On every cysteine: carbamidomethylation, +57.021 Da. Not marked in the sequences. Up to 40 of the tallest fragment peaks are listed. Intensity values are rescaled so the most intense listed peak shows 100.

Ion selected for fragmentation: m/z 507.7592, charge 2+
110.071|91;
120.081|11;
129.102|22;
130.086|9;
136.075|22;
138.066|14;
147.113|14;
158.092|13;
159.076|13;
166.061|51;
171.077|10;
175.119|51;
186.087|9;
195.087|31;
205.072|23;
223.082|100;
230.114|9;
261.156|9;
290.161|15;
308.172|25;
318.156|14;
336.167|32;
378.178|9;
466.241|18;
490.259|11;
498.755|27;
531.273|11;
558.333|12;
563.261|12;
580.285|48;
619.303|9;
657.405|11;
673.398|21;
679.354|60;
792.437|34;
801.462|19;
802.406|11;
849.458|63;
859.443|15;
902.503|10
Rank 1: (fo)-HGLVNAGYR
P(correct): 0.90
PTMs: formylation on the N-terminus | Elemental formula: C44H67N15O13 | Error: -0.4 ppm | Explained intensity: 77% | Bonds covered: 6 of 8 | Protein: Sarcosine dehydrogenase, mitochondrial (Sardh, Q99LB7) | Location: 759-767 | Organism: Mus musculus | Order not fixed by the main ion series: A6-Y8
Peak assignments: imm H = 110.07, imm Y = 136.08, a1 = 138.07, y1-NH3 = 158.09, b1 = 166.06, y1 = 175.12, internal-NA = 186.09, a2 = 195.09, b2-H2O = 205.07, b2 = 223.08, a3 = 308.17, b3-H2O = 318.16, b3 = 336.17, y3-NH3 = 378.18, y4 = 466.24, parent-H2O++ = 498.76, b5-H2O = 531.27, y5-NH3 = 563.26, y5 = 580.29, y6 = 679.35, y7 = 792.44, y8 = 849.46

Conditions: The biological source of the sample is Mus musculus. The sample: material: liver extracellular matrix scaffold; genotype: wild type (Mfap2+/+ littermate); treatment: carbon tetrachloride (CCl4) injection; time: 8 weeks of CCl4; extract: decellularized insoluble matrix, in-solution digest. Protein cleavage by trypsin. Tandem mass spectra were obtained on LTQ Orbitrap Elite by means of HCD fragmentation.